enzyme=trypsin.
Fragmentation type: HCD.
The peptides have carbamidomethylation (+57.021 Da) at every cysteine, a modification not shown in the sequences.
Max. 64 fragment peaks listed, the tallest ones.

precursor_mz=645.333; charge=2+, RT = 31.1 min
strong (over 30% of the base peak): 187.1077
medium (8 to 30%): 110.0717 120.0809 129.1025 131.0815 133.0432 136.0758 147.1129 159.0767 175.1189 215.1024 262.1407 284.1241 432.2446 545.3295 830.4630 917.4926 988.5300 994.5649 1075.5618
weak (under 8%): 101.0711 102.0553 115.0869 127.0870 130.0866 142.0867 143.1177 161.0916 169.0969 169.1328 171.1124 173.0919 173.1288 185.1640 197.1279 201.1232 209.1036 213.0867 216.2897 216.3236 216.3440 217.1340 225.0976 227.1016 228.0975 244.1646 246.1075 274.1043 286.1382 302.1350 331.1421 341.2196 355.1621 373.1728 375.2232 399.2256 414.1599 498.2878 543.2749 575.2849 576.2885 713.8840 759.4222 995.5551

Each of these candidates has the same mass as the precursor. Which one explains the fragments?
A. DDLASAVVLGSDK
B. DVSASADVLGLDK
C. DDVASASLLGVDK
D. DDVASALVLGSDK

DVSASADVLGLDK, choice B. b and y ion matches: 2 for A, 13 for B, 2 for C and 2 for D.

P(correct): 0.99
Annotated peaks:
| m/z | ion |
|---|---|
| 129.1025 | y1-H2O+ |
| 130.0866 | y1-NH3+ |
| 131.0815 | internal SA-CO |
| 143.1177 | internal LG-CO |
| 147.1129 | y1+ |
| 159.0767 | internal SA |
| 171.1124 | internal LG |
| 187.1077 | a2+ |
| 215.1024 | b2+ |
| 228.0975 | internal SAS-H2O |
| 246.1075 | internal SAS |
| 262.1407 | y2+ |
| 274.1043 | internal SAD |
| 284.1241 | b3-H2O+ |
| 286.1382 | internal ADV |
| 302.1350 | b3+ |
| 355.1621 | b4-H2O+ |
| 373.1728 | b4+ |
| 375.2232 | y3+ |
| 399.2256 | internal ADVL |
| 432.2446 | y4+ |
| 545.3295 | y5+ |
| 759.4222 | y7+ |
| 830.4630 | y8+ |
| 917.4926 | y9+ |
| 988.5300 | y10+ |
| 1075.5618 | y11+ |